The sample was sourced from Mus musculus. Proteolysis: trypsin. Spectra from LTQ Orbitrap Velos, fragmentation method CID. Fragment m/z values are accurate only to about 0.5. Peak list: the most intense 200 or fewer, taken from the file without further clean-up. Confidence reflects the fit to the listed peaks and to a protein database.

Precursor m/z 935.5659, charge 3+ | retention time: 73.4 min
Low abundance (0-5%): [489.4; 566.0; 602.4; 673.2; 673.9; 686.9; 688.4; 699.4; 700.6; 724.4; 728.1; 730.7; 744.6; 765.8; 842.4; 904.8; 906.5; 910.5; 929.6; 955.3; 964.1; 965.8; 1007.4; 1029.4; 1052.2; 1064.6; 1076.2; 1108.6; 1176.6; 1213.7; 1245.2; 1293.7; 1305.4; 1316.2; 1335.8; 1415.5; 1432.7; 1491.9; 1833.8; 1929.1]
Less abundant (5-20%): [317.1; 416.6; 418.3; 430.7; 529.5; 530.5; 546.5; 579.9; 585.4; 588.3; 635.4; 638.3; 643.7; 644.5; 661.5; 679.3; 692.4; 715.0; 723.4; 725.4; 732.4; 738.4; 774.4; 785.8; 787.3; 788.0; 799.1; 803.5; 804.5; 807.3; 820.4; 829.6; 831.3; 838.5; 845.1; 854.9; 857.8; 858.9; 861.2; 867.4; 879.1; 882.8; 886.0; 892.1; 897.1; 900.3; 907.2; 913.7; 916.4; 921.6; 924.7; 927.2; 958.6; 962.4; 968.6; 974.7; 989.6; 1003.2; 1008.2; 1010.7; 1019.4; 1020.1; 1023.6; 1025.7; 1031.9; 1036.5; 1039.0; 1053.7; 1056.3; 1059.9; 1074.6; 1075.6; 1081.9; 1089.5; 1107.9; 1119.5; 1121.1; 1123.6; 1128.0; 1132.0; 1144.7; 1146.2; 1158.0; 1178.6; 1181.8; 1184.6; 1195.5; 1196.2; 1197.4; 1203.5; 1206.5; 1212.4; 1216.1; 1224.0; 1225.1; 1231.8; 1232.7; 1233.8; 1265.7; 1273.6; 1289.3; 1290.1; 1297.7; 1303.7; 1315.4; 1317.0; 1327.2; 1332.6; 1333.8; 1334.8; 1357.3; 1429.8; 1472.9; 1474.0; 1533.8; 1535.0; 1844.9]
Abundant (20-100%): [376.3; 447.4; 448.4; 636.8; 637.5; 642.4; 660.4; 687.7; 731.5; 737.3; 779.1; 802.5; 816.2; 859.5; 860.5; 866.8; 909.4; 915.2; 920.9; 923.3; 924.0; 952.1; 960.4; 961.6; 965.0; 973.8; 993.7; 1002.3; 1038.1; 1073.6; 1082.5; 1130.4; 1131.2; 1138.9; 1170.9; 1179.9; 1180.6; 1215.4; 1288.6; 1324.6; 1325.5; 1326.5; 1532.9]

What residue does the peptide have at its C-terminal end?
Lysine, K.

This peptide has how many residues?
Residue count: 22.

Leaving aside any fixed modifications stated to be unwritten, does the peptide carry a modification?
Yes, it bears a TMT 6/10/11-plex tag on the N-terminus, a TMT 6/10/11-plex tag on K7 and a TMT 6/10/11-plex tag on K22.

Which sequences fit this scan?
(tmt)-SVLLGTK(tmt)DTVTTGLTGAANVAK(tmt)
Conf.: confident, 99%

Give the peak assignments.
| m/z | ion |
|---|---|
| 317.1 | b1 |
| 376.3 | y1 |
| 447.4 | y2 |
| 546.5 | y3 |
| 636.8 | b8(2+) |
| 642.4 | b4 or y4-H2O |
| 660.4 | y4 |
| 661.5 | y4 M+1 |
| 687.7 | b9(2+) |
| 699.4 | b5 |
| 731.5 | y5 |
| 732.4 | y5 M+1 |
| 737.3 | b10(2+) |
| 788.0 | b11(2+) |
| 802.5 | y6 |
| 803.5 | y6 M+1 |
| 859.5 | y7 |
| 860.5 | y7 M+1 |
| 866.8 | b13(2+) |
| 923.3 | b14(2+) |
| 960.4 | y8 |
| 973.8 | b15(2+) |
| 1002.3 | b16(2+) |
| 1038.1 | b17(2+) |
| 1053.7 | y17(2+) |
| 1073.6 | y9 |
| 1074.6 | y9 M+1 |
| 1082.5 | y18(2+) |
| 1130.4 | b19(2+) or y10 |
| 1138.9 | y19(2+) |
| 1179.9 | b20(2+) |
| 1195.5 | y20(2+) |
| 1215.4 | b21(2+) |
| 1231.8 | y11 |
| 1332.6 | y12 |
| 1333.8 | y12 M+1 |
| 1472.9 | b10 |
| 1532.9 | y14 |
| 1533.8 | y14 M+1 |

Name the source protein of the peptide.
Perilipin-4 (Plin4, O88492), residues 950 to 971.

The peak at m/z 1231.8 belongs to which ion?
Ion: y11. m/z: 1231.8. Corresponds to the last 11 residues (TGLTGAANVAK), charge 1+.